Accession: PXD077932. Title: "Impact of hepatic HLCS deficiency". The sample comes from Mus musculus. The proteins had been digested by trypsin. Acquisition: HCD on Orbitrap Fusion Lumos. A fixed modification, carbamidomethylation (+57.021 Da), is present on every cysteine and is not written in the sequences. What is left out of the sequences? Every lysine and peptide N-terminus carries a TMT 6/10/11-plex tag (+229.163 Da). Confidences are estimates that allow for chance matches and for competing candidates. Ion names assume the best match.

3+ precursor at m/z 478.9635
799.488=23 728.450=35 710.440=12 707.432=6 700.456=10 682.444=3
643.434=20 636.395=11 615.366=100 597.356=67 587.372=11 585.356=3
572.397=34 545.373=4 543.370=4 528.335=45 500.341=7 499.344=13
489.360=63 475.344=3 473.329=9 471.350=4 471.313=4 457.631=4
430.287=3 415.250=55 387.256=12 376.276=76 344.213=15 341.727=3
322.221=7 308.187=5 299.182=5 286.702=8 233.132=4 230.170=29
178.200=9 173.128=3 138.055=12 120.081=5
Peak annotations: b4 (615.37), y1 (376.28), b4-H2O (597.36), y2 (489.36), b2 (415.25), b3 (528.34), b5 (728.45), y3-CH4SO (572.40), intact tag (230.17), b6 (799.49), y4-CH4SO (643.43), b1 (344.21), b5-H2O (710.44), a2 (387.26), y3 (636.40), a4 (587.37), a5 (700.46), a3 (500.34), y4 (707.43), p-CH4SO+++ (457.63), y2-H2O (471.35)
Proposed peptide: NALSLAM(ox)LK, firm, 99%
Elemental formula: C58[13C]8H117N13[15N]2O17S | Calculated mass: 1433.8682 Da | Matched intensity: 86% | Cleavages seen: 8 of 8 | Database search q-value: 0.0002 | Protein's organism: Mus musculus